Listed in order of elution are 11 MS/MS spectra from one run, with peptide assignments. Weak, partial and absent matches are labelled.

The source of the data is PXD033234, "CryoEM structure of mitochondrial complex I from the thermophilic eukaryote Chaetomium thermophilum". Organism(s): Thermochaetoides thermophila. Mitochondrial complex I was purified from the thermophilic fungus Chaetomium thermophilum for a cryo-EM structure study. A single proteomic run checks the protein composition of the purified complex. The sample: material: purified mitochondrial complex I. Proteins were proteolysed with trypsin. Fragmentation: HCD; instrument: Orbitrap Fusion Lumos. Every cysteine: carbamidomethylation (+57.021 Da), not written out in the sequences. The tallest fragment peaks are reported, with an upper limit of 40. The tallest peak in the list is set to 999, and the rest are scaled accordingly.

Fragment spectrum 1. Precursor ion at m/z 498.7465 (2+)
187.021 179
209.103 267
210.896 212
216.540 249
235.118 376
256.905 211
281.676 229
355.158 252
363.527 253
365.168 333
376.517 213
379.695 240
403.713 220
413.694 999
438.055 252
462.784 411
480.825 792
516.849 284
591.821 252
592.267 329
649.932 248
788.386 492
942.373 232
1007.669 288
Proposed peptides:
  HAPTTEGQR: low, 60%
  another sequence or form: low, 40%
Precursor neutral mass: 995.478 Da
Peak assignments:
- 209.103: b2
- 788.386: y7

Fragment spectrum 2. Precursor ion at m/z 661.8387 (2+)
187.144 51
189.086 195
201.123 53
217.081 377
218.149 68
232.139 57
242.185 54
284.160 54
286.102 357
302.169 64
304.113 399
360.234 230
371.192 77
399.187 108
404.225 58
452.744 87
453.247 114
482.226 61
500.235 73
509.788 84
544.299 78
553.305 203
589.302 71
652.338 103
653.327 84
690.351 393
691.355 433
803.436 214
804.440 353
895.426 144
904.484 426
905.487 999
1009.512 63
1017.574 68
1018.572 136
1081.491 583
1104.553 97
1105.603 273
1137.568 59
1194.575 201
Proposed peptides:
  KIGESQFEQTR: high, 90%
Modifications: none
Chemical formula: C56H91N17O20
Protein: Putative integral membrane protein (CTHT_0001930, G0RZ72)
Precursor neutral mass: 1321.663 Da
Order not shown by the fragments: G3-E4, S5-E8, Q9-R11
Peak assignments:
- 242.185: b2
- 404.225: y3
- 653.327: parent-NH3++
- 895.426: y7
- 1081.491: y9
- 1194.575: y10

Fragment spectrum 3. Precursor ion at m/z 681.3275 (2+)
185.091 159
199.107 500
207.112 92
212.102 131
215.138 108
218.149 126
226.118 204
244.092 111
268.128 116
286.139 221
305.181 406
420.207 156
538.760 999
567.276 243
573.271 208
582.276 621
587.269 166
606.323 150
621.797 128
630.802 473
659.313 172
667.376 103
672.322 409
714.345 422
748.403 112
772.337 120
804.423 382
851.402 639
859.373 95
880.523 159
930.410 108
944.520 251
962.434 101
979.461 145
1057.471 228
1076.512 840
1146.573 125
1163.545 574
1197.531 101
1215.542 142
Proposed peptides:
  TPSPQHFFDSAK: very high, 99%
Modifications: none
Chemical formula: C62H88N16O19
Protein: Peroxin 22-like protein (CTHT_0007180, G0RYM1)
Precursor neutral mass: 1360.640 Da
Order not shown by the fragments: none
Peak assignments:
- 185.091: int. PS
- 199.107: b2
- 218.149: y2
- 226.118: int. PQ
- 268.128: b3-H2O
- 286.139: b3
- 305.181: y3
- 420.207: y4
- 538.760: y9++
- 567.276: y5
- 573.271: y10-H2O++
- 582.276: y10++
- 621.797: y11-H2O++
- 630.802: y11++
- 672.322: parent-H2O++
- 714.345: y6
- 772.337: int. PQHFFD
- 851.402: y7
- 962.434: y8-NH3
- 979.461: y8
- 1057.471: b9
- 1076.512: y9
- 1163.545: y10
- 1197.531: b11-H2O
- 1215.542: b11

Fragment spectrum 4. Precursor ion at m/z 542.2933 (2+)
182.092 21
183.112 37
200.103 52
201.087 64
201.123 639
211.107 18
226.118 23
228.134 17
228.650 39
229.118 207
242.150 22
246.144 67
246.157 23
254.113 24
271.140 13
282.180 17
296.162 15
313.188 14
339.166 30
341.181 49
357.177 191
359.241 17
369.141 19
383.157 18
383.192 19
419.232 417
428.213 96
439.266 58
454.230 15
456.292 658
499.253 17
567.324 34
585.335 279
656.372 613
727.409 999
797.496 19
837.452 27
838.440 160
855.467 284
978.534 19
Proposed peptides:
  DLQAAEPLAR: very high, 99%
Modifications: none
Chemical formula: C46H78N14O16
Protein: Putative dihydroorotate protein (CTHT_0037330, G0S7X5)
Precursor neutral mass: 1082.572 Da
Order not shown by the fragments: D1-L2, A9-R10
Peak assignments:
- 200.103: int. QA
- 201.087: int. AE
- 201.123: a2
- 211.107: b2-H2O
- 229.118: b2
- 242.150: int. LQ
- 246.157: y2
- 271.140: int. QAA
- 282.180: int. PLA
- 313.188: int. LQA
- 339.166: b3-H2O
- 357.177: b3
- 359.241: y3
- 419.232: y8-H2O++
- 428.213: b4
- 439.266: y4-NH3
- 456.292: y4
- 499.253: b5
- 567.324: y5-H2O
- 585.335: y5
- 656.372: y6
- 727.409: y7
- 837.452: y8-H2O
- 855.467: y8

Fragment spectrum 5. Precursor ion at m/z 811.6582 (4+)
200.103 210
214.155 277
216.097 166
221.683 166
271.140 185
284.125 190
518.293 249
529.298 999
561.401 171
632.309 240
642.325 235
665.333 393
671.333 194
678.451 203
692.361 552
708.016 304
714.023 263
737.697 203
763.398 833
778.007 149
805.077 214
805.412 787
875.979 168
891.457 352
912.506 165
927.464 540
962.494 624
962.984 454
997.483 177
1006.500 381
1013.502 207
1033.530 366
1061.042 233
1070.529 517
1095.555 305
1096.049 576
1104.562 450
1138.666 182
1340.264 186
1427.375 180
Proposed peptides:
  LSQLSSKPAPADSAKDAADASQAAAQAYPDAVK: high, 90%
Modifications: none
Chemical formula: C138H223N39O51
Protein: Uncharacterized protein (CTHT_0034390, G0S669)
Precursor neutral mass: 3242.604 Da
Order not shown by the fragments: L1-S5, S6-A9, P10-D19, Y28-K33
Peak assignments:
- 200.103: int. QA
- 216.097: int. SQ
- 271.140: int. QAA
- 284.125: int. PAD
- 529.298: b5
- 642.325: b20+++
- 671.333: b21+++
- 692.361: y6
- 714.023: b22+++
- 737.697: b23+++
- 763.398: y7
- 891.457: y8
- 912.506: b9
- 927.464: b19++
- 962.494: y9
- 962.984: b20++
- 1006.500: b21++
- 1033.530: y10
- 1070.529: b22++
- 1104.562: y11

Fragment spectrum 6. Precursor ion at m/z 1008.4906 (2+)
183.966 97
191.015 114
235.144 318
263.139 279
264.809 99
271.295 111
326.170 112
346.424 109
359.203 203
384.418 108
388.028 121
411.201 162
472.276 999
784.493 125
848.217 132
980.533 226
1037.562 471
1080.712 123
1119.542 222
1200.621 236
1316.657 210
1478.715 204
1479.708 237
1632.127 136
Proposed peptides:
  VYAGFYDYGPNSPIPVEK: high, 90%
Modifications: none
Chemical formula: C96H134N20O28
Protein: chitin synthase (CTHT_0059710, G0SEU2)
Precursor neutral mass: 2014.967 Da
Order not shown by the fragments: V1-Y2, A3-F5, Y6-D7, P10-I14, P15-K18
Peak assignments:
- 235.144: a2
- 263.139: b2
- 326.170: int. PVE
- 472.276: y4
- 980.533: y9
- 1037.562: y10
- 1200.621: y11
- 1478.715: y13
- 1479.708: y13 13C

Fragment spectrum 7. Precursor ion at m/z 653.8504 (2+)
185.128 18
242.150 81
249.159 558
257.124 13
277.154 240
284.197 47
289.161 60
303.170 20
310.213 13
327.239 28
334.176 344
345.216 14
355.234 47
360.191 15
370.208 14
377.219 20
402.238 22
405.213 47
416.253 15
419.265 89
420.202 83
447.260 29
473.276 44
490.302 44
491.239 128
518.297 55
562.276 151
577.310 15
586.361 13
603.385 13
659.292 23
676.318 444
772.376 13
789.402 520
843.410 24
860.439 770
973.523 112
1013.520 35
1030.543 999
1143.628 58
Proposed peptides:
  YLGLALNAAMGGR: very high, 99%
Modifications: none
Chemical formula: C57H95N17O16S
Protein: methylcrotonoyl-CoA carboxylase (CTHT_0013320, G0S1E6)
Precursor neutral mass: 1305.686 Da
Order not shown by the fragments: G11-R13
Peak assignments:
- 185.128: int. LA
- 242.150: int. GLA
- 249.159: a2
- 257.124: int. NAA
- 277.154: b2
- 284.197: int. LGL
- 289.161: y3
- 334.176: b3
- 355.234: int. LGLA
- 370.208: int. ALNA
- 419.265: a4
- 420.202: y4
- 447.260: b4
- 490.302: a5
- 491.239: y5
- 518.297: b5
- 562.276: y6
- 659.292: y7-NH3
- 676.318: y7
- 772.376: y8-NH3
- 789.402: y8
- 843.410: y9-NH3
- 860.439: y9
- 973.523: y10
- 1013.520: y11-NH3
- 1030.543: y11
- 1143.628: y12

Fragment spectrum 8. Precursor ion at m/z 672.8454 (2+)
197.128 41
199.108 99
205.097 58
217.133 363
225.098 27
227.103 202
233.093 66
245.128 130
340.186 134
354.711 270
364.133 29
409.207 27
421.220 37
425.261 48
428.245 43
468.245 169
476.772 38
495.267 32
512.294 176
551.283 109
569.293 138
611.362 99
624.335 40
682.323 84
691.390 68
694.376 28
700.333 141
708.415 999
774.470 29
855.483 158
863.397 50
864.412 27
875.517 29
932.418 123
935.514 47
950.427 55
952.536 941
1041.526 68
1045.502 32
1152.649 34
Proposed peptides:
  GFVSPYFITDAK: high, 90%
Modifications: none
Chemical formula: C65H93N13O18
Protein: Mitochondrial heat shock protein 60-like protein (CTHT_0006080, G0RYB3)
Precursor neutral mass: 1343.676 Da
Order not shown by the fragments: G1-F2, S4-Y6, F7-K12
Peak assignments:
- 205.097: b2
- 694.376: y6
- 1041.526: y9

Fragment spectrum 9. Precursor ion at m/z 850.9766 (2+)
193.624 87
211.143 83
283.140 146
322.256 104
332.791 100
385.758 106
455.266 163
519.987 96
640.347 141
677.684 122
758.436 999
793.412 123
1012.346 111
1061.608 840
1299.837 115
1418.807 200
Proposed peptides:
  NAPPLFPAAGPLPVSPR: low, 60%
  another sequence or form: low, 40%
Precursor neutral mass: 1699.939 Da
Peak assignments:
- 211.143: int. PL
- 283.140: b3
- 455.266: int. PPLF
- 640.347: b6
- 758.436: y15++
- 1061.608: y11
- 1418.807: y14

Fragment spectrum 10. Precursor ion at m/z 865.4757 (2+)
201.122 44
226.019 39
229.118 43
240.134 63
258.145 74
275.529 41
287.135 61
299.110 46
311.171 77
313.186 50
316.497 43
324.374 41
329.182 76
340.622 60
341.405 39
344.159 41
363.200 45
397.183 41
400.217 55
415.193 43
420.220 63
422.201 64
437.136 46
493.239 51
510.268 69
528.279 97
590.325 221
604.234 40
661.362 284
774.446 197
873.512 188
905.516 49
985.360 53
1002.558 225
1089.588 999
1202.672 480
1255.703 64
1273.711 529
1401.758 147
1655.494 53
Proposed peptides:
  LGSAQALSEVLAGLGTSR: very high, 99%
Modifications: none
Chemical formula: C73H128N22O26
Protein: Ribosomal protein L19 (CTHT_0047080, G0S9T3)
Precursor neutral mass: 1728.937 Da
Order not shown by the fragments: L1-S3, G13-L14, T16-R18
Peak assignments:
- 201.122: int. LS
- 229.118: int. EV
- 240.134: b3-H2O
- 258.145: b3
- 287.135: int. SAQ
- 311.171: b4-H2O
- 313.186: int. QAL
- 329.182: b4
- 344.159: int. GSAQ
- 363.200: y3
- 400.217: int. QALS
- 420.220: y4
- 510.268: b6-H2O
- 528.279: b6
- 590.325: y6
- 661.362: y7
- 774.446: y8
- 873.512: y9
- 1002.558: y10
- 1089.588: y11
- 1202.672: y12
- 1255.703: y13-H2O
- 1273.711: y13
- 1401.758: y14

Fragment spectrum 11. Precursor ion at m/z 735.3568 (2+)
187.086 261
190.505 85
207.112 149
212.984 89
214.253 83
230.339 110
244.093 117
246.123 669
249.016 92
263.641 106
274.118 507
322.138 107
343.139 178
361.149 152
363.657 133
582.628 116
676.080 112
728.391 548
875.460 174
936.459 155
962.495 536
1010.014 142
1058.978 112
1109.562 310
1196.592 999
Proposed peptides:
  SWSFSFPRVDEL: high, 90%
Modifications: none
Chemical formula: C69H96N16O20
Protein: Endoplasmic oxidoreductin-1 (CTHT_0058530, G0SCV7)
Precursor neutral mass: 1468.699 Da
Order not shown by the fragments: S1-W2, P7-L12
Peak assignments:
- 246.123: a2
- 274.118: b2
- 322.138: int. SFS
- 343.139: b3-H2O
- 361.149: b3
- 728.391: y6
- 875.460: y7
- 962.495: y8
- 1109.562: y9
- 1196.592: y10